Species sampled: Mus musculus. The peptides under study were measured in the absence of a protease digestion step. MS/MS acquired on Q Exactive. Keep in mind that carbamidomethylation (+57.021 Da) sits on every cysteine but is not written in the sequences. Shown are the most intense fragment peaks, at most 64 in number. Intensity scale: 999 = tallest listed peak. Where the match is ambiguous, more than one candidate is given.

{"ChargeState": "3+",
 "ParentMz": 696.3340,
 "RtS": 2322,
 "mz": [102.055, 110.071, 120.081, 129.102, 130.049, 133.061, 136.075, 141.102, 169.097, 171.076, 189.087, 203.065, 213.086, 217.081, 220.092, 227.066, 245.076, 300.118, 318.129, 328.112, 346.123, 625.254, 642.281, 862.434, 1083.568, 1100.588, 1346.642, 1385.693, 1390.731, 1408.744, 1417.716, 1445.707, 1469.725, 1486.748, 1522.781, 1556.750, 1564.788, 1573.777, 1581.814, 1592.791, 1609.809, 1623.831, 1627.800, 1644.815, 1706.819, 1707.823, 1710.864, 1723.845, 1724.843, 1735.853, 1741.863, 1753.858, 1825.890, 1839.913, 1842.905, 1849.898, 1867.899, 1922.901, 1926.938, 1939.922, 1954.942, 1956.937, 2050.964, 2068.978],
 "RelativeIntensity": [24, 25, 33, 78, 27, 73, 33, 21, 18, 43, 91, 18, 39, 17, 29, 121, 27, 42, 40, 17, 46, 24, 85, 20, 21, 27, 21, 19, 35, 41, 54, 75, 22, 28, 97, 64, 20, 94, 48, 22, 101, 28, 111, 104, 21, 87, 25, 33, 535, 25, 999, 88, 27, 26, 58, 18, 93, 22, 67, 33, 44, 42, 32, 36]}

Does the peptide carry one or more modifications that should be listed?
Yes. On the peptide: acetylation on the N-terminus.

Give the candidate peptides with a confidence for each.
(ac)-SDTPASTFGGRRAVPPNNSN
Conf.: 99%

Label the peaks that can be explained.
* 1741.863 = y17
* 1724.843 = y17-NH3
* 227.066 = b2-H2O
* 1627.800 = y16-NH3
* 1644.815 = y16
* 1573.777 = y15
* 1867.899 = b18
* 189.087 = int ST
* 1753.858 = b17
* 642.281 = y6
* 1445.707 = b14
* 133.061 = y1
* 1926.938 = a19
* 1556.750 = y15-NH3
* 1842.905 = y18
* 1417.716 = a14
* 346.123 = b3
* 1954.942 = b19
* 171.076 = int ST-H2O
* 318.129 = a3
* 120.081 = imm F
* 1723.845 = y17-H2O
* 1939.922 = y19-H2O
* 220.092 = y2
* 1486.748 = y14
* 130.049 = b1
* 1825.890 = y18-NH3
* 245.076 = b2
* 1839.913 = a18
* 1735.853 = b17-H2O
* 625.254 = y6-NH3
* 102.055 = a1
* 1469.725 = y14-NH3
* 141.102 = int PA-CO
* 1346.642 = b13
* 862.434 = y17-H2O++
* 1385.693 = y13
* 1849.898 = b18-H2O
* 169.097 = int PA
* 203.065 = y2-NH3
* 328.112 = b3-H2O
* 217.081 = a2

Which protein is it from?
Coagulation factor XIII A chain (F13a1, Q8BH61), residues 2 to 21.

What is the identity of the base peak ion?
m/z 1741.863 is y17: the last 17 residues (PASTFGGRRAVPPNNSN), charge 1+.